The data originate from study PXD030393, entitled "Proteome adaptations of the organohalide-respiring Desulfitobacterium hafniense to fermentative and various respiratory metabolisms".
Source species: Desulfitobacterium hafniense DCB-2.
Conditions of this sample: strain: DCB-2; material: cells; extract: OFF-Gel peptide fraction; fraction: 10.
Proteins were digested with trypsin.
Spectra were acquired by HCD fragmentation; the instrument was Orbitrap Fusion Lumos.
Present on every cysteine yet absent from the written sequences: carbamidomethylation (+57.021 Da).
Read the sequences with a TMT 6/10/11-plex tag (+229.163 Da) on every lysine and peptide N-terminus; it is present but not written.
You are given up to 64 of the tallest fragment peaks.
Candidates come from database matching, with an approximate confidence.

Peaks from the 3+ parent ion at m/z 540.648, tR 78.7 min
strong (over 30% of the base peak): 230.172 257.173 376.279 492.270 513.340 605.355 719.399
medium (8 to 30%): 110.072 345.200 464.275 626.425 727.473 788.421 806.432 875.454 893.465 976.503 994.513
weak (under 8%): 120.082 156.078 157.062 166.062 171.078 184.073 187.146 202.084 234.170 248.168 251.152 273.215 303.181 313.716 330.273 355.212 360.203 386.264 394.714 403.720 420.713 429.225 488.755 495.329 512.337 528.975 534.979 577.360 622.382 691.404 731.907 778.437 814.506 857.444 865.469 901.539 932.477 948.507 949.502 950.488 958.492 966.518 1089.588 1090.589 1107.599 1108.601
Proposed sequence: DFLNSSTIHK 0.99
Calculated monoisotopic mass: 1618.9085 Da
Intensity explained: 88%
Cleavages seen: 9 of 9
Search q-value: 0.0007
From protein: DUF4116 domain-containing protein (Dhaf_2043, B8FRU2)
Location: 225-234
Taxon: Desulfitobacterium hafniense
Measured neutral mass: 1618.922 Da
What each peak is:
m/z 376.279: y1 +K
m/z 513.340: y2 +H
m/z 257.173: y2^2+
m/z 626.425: y3 +I
m/z 313.716: y3^2+
m/z 727.473: y4 +T
m/z 814.506: y5 +S
m/z 901.539: y6 +S
m/z 345.200: b1 +D
m/z 492.270: b2 +F
m/z 605.355: b3 +L
m/z 719.399: b4 +N
m/z 806.432: b5 +S
m/z 893.465: b6 +S
m/z 994.513: b7 +T
m/z 1107.599: b8 +I
m/z 495.329: y2-18
m/z 788.421: b5-18
m/z 875.454: b6-18
m/z 976.503: b7-18
m/z 1089.588: b8-18
m/z 464.275: a2
m/z 577.360: a3
m/z 691.404: a4
m/z 778.437: a5
m/z 865.469: a6
m/z 966.518: a7
m/z 184.073: internal NS-18
m/z 202.084: internal NS
m/z 251.152: internal IH
m/z 110.072: imm(H)
m/z 120.082: imm(F)
m/z 230.172: cleaved tag
m/z 1090.589: b8-18 isotope
m/z 1108.601: b8 isotope